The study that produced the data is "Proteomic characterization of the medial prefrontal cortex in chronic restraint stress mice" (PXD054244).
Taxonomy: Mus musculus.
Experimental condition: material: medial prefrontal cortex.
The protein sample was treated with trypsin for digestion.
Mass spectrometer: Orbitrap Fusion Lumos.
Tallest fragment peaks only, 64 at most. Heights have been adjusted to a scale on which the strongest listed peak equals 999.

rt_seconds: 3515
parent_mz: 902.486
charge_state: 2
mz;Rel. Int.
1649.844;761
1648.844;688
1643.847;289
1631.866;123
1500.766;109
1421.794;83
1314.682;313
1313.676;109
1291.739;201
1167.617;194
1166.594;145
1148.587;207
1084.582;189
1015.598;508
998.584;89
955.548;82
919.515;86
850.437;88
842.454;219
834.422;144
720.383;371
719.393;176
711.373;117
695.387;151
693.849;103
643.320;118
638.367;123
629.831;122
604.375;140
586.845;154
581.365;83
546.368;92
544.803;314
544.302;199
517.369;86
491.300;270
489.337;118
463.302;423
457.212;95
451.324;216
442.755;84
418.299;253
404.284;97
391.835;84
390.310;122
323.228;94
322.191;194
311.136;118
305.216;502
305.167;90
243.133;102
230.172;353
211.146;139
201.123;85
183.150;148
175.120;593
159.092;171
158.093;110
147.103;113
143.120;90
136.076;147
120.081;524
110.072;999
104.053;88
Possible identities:
- (tmtpro)-WFGFLEAQQAFR (very strong)
Chemical formula: C81[13C]7H123N19[15N]2O20
Calculated monoisotopic mass: 1802.9429 Da
Matched intensity: 33%
Cleavages seen: 8 of 11
Source protein: Bifunctional glutamate/proline--tRNA ligase (Eprs1, Q8CGC7)
Protein positions: 150-161
Organism: Mus musculus
Residues the ladder does not order: A7-A10
Assigned peaks: 175.120 (y1), 120.081 (F immonium), 305.216 (tag ion), 463.302 (a1), 720.383 (y6), 491.300 (b1), 842.454 (b4), 1148.587 (y10-H2O), 322.191 (y2), 1084.582 (b6), 159.092 (W immonium), 695.387 (b3), 1166.594 (y10), 638.367 (b2), 158.093 (y1-NH3), 1313.676 (y11), 305.167 (y2-NH3), 955.548 (b5)